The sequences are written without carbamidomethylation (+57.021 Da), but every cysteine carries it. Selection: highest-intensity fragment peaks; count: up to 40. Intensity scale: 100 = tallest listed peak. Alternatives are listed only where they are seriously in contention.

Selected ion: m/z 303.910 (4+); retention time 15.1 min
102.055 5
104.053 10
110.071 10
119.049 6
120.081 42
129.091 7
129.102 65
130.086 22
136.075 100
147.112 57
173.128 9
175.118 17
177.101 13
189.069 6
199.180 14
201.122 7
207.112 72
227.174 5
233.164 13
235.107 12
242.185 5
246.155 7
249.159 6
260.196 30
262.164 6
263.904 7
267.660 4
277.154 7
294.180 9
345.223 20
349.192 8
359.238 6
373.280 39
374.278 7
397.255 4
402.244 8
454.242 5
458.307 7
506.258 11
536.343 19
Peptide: MGVEVYHHLK
Posterior probability: 99%
Could also be: none in contention
Chemical formula: C55H85N15O14S; Theoretical neutral mass: 1211.6121 Da; Backbone bonds with an ion: 6 of 9; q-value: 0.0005; Precursor neutral mass: 1211.611 Da; Residues the ladder does not order: M1-G2, V3-V5
Fragment matches: y1 147.112, y2 260.196, y3 397.255, y4^2+ 267.660, y5^2+ 349.192, b2 189.069, y1-H2O 129.102, y1-NH3 130.086, y2-H2O 242.185, y7-H2O^2+ 454.242, imm E 102.055, imm M 104.053, imm H 110.071, imm Y 136.075

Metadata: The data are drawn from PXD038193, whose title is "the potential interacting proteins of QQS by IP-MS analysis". organism=Arabidopsis thaliana. Conditions of this sample: material: anthers; time: flower stage 12-15; genotype: wild type; extract: anti-FLAG immunoprecipitation. Digested with trypsin. Instrument: LTQ; fragmentation: HCD.